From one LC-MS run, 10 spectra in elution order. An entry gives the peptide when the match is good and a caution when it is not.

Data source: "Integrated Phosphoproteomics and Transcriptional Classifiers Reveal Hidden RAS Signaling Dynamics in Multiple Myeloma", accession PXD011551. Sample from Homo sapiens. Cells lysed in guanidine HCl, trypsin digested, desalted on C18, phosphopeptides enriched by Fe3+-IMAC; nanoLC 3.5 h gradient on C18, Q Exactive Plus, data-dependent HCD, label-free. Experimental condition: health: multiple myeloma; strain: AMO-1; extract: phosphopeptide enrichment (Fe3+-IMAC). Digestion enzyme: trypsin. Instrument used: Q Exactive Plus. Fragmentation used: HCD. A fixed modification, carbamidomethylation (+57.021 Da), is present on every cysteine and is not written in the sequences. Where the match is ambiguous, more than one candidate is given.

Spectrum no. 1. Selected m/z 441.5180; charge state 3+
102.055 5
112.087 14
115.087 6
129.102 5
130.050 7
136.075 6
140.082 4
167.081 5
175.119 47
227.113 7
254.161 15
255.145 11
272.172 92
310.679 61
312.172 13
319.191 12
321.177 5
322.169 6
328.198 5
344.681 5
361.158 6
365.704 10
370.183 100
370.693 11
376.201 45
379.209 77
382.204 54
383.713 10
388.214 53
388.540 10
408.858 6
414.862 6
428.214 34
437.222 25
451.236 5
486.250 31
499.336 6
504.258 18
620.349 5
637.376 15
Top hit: SRGS[Phospho]PRYS[Phospho]PR
P(correct): 70%
Competing matches: S[Phospho]RGSPRYS[Phospho]PR - 15%
Observed mass: 1321.532 Da
Annotation for the first candidate:
Imm-R-17 112.087
Imm-Y 136.075
y1 175.119
b2-17 227.113
y2-18 254.161
y2-17 255.145
y2 272.172
b6-98(2+) 312.172
b6(2+) 361.158
b4-98 370.183
y6-98(2+) 379.209
prec-98(3+) 408.858
y4-98 504.258

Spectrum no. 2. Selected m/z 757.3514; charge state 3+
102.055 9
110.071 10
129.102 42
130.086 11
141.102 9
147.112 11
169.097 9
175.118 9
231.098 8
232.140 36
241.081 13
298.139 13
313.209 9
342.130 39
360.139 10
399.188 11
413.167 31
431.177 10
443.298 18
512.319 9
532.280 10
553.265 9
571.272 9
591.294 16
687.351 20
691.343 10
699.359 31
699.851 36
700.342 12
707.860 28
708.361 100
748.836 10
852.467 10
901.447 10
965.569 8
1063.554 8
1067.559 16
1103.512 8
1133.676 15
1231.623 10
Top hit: S[Phospho]ETAPAETATPAPVEKS[Phospho]PAKK
P(correct): 80%
Competing matches: SET[Phospho]APAETATPAPVEKS[Phospho]PAKK - 10%
Observed mass: 2269.032 Da
Annotation for the first candidate:
Imm-E 102.055
y1-18 129.102
y1-17 130.086
y1 147.112
y4 443.298
y5-98 512.319
y9(2+) 532.280
y17-98(2+) 852.467
y17(2+) 901.447
y9-98 965.569
y9 1063.554
y11-98 1133.676

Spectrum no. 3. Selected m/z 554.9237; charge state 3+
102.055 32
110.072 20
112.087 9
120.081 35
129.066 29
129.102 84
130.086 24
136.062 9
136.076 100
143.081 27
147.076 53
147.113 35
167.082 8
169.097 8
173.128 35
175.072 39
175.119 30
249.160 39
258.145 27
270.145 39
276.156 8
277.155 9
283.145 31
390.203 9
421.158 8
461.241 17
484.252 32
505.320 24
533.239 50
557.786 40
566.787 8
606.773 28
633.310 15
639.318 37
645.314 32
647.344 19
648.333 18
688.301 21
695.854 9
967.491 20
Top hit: SSLYFPRS[Phospho]PSANEK
P(correct): 95%
Modifications: phosphorylation on S8
Bonds covered: 9 of 13
Observed mass: 1661.749 Da
Annotation:
Imm-E 102.055
Imm-R-17 112.087
Imm-F 120.081
y1-18 129.102
y1-17 130.086
Imm-Y 136.076
a2 147.076
y1 147.113
b2 175.072
int. LY-28 249.160
y2-18 258.145
b3-18 270.145
y2 276.156
int. LY 277.155
y3 390.203
int. PRS[Phospho] 421.158
y4 461.241
y9-98(2+) 484.252
y9(2+) 533.239
y10-98(2+) 557.786
y10(2+) 606.773
y11-98(2+) 639.318
y6 645.314
y11(2+) 688.301
y12-98(2+) 695.854
y9-98 967.491

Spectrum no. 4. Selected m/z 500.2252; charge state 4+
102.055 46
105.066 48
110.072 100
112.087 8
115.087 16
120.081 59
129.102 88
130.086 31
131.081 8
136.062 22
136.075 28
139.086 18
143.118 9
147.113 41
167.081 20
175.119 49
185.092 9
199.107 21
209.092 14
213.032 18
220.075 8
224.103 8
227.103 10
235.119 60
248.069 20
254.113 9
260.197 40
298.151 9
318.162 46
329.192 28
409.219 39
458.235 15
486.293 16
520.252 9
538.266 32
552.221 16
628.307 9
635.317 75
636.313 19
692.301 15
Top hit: HPSYRS[Phospho]EPSLEPESFR
P(correct): 30%
Competing matches: HPS[Phospho]YRSEPSLEPESFR - 25%; HPSYRSEPS[Phospho]LEPESFR - 20%; HPSY[Phospho]RSEPSLEPESFR - 10%
Observed mass: 1996.872 Da
Annotation for the first candidate:
Imm-E 102.055
Imm-H 110.072
Imm-R-17 112.087
Imm-F 120.081
Imm-Y 136.075
int. PS-18 167.081
y1 175.119
int. PS 185.092
int. EP-28 199.107
int. EP-18 209.092
int. EP 227.103
b2 235.119
y5(2+) 318.162
y3 409.219
y4-18 520.252
y4 538.266
b9-18(2+) 552.221
y5 635.317

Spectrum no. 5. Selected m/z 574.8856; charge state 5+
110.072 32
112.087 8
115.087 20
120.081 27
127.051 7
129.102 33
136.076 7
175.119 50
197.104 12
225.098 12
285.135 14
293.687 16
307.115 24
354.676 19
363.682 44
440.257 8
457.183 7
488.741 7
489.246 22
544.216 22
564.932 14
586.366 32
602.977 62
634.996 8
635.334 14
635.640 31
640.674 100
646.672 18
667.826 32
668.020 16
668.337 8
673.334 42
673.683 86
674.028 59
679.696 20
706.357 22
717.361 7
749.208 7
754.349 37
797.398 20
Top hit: GDFHSPIVLGRPPNTEDRES[Phospho]PSVKR
P(correct): 75%
Competing matches: GDFHSPIVLGRPPNT[Phospho]EDRESPSVKR - 15%
Observed mass: 2869.392 Da
Annotation for the first candidate:
Imm-H 110.072
Imm-R-17 112.087
Imm-F 120.081
y1 175.119
y5(2+) 293.687
b4 457.183
b5 544.216
y5 586.366
y16(3+) 635.640
y17(3+) 673.334
y18(3+) 706.357
b7 754.349
y14-98(2+) 797.398

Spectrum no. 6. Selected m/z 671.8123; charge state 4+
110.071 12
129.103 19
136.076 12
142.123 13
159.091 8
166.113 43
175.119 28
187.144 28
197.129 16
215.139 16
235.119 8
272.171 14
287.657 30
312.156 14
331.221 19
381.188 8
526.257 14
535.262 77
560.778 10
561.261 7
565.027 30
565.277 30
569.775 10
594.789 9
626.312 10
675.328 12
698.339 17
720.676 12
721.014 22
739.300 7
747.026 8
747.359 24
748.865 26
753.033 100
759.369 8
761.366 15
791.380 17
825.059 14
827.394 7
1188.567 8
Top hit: LTDPHRAPSDTGSLS[Phospho]PPWDQDRR
P(correct): 90%
Modifications: phosphorylation on S15
Bonds covered: 5 of 22
Observed mass: 2683.220 Da
Annotation:
Imm-H 110.071
Imm-W 159.091
y2(2+) 166.113
y1 175.119
a2 187.144
b2-18 197.129
b2 215.139
int. PH 235.119
y4(2+) 287.657
b3-18 312.156
y2 331.221
y8-18(2+) 526.257
y8(2+) 535.262
y9-98(2+) 569.775
y10-98(2+) 626.312
y12-98(2+) 698.339
int. PPWDQD 739.300
y13-98(2+) 748.865
b15-98(2+) 759.369

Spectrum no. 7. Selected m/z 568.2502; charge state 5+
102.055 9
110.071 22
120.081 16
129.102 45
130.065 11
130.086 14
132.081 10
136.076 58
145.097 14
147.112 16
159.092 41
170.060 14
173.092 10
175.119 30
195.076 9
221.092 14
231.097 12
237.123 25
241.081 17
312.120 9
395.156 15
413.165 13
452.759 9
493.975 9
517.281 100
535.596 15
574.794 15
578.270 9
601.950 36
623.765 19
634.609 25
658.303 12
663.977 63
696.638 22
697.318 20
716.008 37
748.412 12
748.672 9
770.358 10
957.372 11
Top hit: EEATY[Phospho]GVWAERDSDDERPSFGGKR
P(correct): 25%
Competing matches: EEAT[Phospho]YGVWAERDSDDERPSFGGKR - 20%; EEATYGVWAERDS[Phospho]DDERPSFGGKR - 10%; anything else - 45%
Observed mass: 2836.215 Da
Annotation for the first candidate:
a1 102.055
Imm-F 120.081
Imm-Y 136.076
Imm-W 159.092
y1 175.119
a2 231.097
b2-18 241.081
b3-18 312.120
b4-18 413.165
y8(2+) 452.759
y9(2+) 517.281
y10(2+) 574.794
y7 748.412

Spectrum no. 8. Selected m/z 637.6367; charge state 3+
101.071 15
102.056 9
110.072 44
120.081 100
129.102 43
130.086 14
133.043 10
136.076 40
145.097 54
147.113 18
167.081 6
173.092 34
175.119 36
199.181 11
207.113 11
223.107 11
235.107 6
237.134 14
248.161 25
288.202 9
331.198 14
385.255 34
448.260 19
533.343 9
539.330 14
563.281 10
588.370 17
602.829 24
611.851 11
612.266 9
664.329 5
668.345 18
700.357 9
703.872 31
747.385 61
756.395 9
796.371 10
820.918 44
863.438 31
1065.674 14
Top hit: TAFSAMTQNPRPGS[Phospho]PLR
P(correct): 85%
Competing matches: TAFSAMT[Phospho]QNPRPGSPLR - 15%
Modifications: phosphorylation on S14
Bonds covered: 5 of 16
Observed mass: 1909.888 Da
Annotation for the first candidate:
Imm-Q 101.071
Imm-F 120.081
a2 145.097
b2 173.092
y1 175.119
int. FS-28 207.113
int. FS 235.107
y2 288.202
y3 385.255
y11-98(2+) 602.829
y12-98(2+) 668.345
y13-98(2+) 703.872
y14-98(2+) 747.385
y14(2+) 796.371
y15-98(2+) 820.918

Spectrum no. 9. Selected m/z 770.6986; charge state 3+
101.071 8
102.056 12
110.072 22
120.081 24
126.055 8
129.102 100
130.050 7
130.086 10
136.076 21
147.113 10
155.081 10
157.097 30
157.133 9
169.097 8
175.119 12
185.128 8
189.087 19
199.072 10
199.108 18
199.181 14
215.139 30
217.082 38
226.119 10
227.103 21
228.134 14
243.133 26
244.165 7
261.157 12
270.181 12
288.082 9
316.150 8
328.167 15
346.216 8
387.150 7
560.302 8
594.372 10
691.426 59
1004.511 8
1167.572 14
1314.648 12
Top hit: GVLEGDDVLFYDES[Phospho]PPPRPK
P(correct): 90%
Modifications: phosphorylation on S14
Bonds covered: 6 of 19
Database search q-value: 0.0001
Observed mass: 2309.074 Da
Annotation:
Imm-E 102.056
Imm-F 120.081
a2 129.102
y1-17 130.086
Imm-Y 136.076
y1 147.113
b2 157.097
int. LE-28 215.139
int. LE 243.133
y2 244.165
b3 270.181
int. GDD 288.082
y6(2+) 346.216
int. GDDV 387.150
y5 594.372
y6 691.426
y9-98 1004.511
y10-98 1167.572
y11-98 1314.648

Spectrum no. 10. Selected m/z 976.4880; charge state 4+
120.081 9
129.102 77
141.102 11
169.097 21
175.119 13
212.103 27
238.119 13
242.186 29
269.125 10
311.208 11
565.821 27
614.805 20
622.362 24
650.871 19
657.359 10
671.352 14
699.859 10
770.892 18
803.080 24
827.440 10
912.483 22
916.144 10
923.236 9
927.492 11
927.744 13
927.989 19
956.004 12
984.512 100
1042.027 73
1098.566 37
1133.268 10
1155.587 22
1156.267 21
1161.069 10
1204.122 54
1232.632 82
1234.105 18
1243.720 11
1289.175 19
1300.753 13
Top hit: LKS[Phospho]ISREPS[Phospho]PALGPNLDGSGLLPRPIFYCSFPTR
P(correct): 50%
Competing matches: LKSIS[Phospho]REPS[Phospho]PALGPNLDGSGLLPRPIFYCSFPTR - 25%; LKS[Phospho]IS[Phospho]REPSPALGPNLDGSGLLPRPIFYCSFPTR - 15%
Observed mass: 3901.923 Da
Annotation for the first candidate:
Imm-F 120.081
int. PA-28 141.102
int. PA 169.097
y1 175.119
int. PN 212.103
b2 242.186
int. GPN 269.125
b3-98 311.208
b11-98(2+) 614.805
b12-98(2+) 671.352
b13-98(2+) 699.859
y12(2+) 770.892
y21(3+) 803.080
y13(2+) 827.440
y15(2+) 912.483
y16(2+) 956.004
y17(2+) 984.512
y18(2+) 1042.027
y19(2+) 1098.566
y20(2+) 1155.587
y21(2+) 1204.122
y22(2+) 1232.632
y23(2+) 1289.175